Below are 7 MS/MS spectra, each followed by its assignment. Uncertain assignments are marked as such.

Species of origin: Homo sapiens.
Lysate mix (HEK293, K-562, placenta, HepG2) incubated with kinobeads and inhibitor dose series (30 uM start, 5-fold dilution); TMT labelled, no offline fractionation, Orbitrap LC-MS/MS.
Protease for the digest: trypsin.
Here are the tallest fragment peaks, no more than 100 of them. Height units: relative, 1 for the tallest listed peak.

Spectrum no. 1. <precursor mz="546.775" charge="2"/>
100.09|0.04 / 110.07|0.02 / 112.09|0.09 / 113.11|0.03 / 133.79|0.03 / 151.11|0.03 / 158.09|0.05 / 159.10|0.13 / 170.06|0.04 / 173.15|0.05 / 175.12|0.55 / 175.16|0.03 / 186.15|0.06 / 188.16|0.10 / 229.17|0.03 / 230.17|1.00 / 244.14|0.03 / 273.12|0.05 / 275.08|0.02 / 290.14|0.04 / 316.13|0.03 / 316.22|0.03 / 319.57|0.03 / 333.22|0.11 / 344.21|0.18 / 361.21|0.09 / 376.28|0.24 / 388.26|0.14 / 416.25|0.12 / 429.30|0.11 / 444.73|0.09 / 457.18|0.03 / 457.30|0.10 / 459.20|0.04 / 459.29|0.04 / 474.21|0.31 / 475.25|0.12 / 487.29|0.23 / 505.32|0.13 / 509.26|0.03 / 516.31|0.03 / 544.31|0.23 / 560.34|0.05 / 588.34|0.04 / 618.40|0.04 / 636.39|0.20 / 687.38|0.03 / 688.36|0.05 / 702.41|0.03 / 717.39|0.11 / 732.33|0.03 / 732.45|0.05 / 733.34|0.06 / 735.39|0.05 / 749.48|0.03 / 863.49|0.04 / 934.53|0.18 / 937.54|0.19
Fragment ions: -
Proposed peptide: not identified

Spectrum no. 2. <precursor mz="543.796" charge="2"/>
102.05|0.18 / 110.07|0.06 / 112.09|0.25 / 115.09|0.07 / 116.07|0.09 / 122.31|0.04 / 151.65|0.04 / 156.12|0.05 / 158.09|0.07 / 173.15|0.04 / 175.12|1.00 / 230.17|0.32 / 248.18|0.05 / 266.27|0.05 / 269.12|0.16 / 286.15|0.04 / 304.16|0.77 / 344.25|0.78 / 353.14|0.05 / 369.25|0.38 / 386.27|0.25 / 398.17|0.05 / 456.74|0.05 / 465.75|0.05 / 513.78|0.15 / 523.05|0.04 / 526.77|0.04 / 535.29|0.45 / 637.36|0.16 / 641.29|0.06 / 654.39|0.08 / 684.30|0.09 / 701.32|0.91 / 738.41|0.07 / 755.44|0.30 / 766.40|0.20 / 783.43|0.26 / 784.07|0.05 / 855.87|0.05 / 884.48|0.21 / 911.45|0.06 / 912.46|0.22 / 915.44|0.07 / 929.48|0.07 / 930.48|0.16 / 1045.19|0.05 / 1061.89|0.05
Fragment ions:
- 175.12: y1
- 304.16: y2
- 701.32: y6
- 386.27: b1
- 654.39: b4
- 783.43: b5
- 456.74: b6++
- 158.09: y1-NH3
- 286.15: y2-H2O
- 684.30: y6-NH3
- 637.36: b4-NH3
- 766.40: b5-NH3
- 755.44: a5
- 535.29: precursor-NH3++
- 269.12: internal-PGN
- 398.17: internal-PGNE
- 102.05: E immonium
- 112.09: R-NH3 immonium
- 230.17: whole tag
Proposed peptide: (tmt)-RPGNEER
Estimated confidence: 50%
Could also be: another sequence or form [50%]

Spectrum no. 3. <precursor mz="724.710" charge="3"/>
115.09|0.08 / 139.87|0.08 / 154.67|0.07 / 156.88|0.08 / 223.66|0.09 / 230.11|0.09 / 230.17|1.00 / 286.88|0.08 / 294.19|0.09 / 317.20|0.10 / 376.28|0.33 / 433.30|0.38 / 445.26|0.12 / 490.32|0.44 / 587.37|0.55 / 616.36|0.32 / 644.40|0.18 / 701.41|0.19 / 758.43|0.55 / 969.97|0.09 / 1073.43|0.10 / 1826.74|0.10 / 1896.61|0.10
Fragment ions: -
Proposed peptide: unidentified

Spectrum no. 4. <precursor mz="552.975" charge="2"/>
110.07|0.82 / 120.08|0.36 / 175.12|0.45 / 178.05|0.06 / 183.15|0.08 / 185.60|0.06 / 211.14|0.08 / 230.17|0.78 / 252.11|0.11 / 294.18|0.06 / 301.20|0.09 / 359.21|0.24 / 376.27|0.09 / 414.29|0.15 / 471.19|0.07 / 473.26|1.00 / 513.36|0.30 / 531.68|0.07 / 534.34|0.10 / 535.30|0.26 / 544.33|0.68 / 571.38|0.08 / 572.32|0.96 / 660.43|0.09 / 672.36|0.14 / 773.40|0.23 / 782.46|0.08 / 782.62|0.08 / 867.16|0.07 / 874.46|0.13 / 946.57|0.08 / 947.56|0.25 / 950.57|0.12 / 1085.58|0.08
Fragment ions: -
Proposed peptide: no peptide assigned

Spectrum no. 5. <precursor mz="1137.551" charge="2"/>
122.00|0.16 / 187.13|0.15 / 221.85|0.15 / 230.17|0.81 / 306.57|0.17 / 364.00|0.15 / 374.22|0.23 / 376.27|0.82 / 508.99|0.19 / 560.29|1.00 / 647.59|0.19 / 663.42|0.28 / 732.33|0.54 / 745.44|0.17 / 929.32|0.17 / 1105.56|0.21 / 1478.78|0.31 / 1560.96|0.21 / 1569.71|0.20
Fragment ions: -
Proposed peptide: no peptide assigned

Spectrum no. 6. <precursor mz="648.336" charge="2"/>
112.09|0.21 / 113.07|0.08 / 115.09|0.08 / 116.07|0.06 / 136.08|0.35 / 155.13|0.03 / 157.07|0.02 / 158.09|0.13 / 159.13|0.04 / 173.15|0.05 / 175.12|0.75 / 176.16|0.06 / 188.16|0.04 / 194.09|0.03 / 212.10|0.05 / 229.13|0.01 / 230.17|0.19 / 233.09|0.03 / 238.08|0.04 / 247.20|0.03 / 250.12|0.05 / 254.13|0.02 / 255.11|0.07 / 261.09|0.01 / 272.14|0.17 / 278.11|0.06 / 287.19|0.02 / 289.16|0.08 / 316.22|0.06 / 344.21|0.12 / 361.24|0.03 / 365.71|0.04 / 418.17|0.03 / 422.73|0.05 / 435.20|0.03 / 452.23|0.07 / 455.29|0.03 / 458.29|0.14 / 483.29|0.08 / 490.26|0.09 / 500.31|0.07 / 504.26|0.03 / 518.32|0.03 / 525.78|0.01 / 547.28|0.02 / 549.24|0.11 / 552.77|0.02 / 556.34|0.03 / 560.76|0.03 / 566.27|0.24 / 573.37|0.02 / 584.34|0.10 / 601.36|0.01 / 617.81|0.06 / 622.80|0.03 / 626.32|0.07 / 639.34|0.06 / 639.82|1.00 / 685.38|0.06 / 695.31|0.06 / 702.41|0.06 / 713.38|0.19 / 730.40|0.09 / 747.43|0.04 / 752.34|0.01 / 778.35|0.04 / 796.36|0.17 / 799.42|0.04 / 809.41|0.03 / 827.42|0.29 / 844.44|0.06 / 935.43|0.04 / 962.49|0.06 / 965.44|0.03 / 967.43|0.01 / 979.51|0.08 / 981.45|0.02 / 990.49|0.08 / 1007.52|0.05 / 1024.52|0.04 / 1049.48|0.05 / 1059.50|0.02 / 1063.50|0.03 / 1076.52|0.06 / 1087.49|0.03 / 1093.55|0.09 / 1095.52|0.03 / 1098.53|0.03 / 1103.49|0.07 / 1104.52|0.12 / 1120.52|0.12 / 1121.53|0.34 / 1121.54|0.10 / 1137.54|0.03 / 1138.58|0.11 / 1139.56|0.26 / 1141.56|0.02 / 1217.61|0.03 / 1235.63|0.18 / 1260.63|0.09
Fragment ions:
- 175.12: y1
- 289.16: y2
- 452.23: y3
- 566.27: y4
- 695.31: y5
- 796.36: y6
- 344.21: b1
- 500.31: b2
- 601.36: b3
- 730.40: b4
- 365.71: b4++
- 844.44: b5
- 422.73: b5++
- 1007.52: b6
- 504.26: b6++
- 1121.54: b7
- 158.09: y1-NH3
- 272.14: y2-NH3
- 435.20: y3-NH3
- 549.24: y4-NH3
- 778.35: y6-H2O
- 935.43: y7-NH3
- 483.29: b2-NH3
- 584.34: b3-NH3
- 713.38: b4-NH3
- 827.42: b5-NH3
- 990.49: b6-NH3
- 1104.52: b7-NH3
- 552.77: b7-NH3++
- 316.22: a1
- 573.37: a3
- 702.41: a4
- 979.51: a6
- 1093.55: a7
- 639.34: precursor-H2O++
- 639.82: precursor-NH3++
- 250.12: internal-NY-CO
- 278.11: internal-NY
- 112.09: R-NH3 immonium
- 136.08: Y immonium
- 230.17: whole tag
Proposed peptide: (tmt)-NRTENYNR
Estimated confidence: 95%

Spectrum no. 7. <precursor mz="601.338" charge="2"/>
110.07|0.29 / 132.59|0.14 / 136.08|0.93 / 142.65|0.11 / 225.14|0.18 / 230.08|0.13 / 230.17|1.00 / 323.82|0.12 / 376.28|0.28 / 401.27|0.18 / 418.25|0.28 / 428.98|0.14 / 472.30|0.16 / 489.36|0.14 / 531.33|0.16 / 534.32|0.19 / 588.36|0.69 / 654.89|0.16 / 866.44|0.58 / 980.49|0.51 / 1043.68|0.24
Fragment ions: -
Proposed peptide: not identified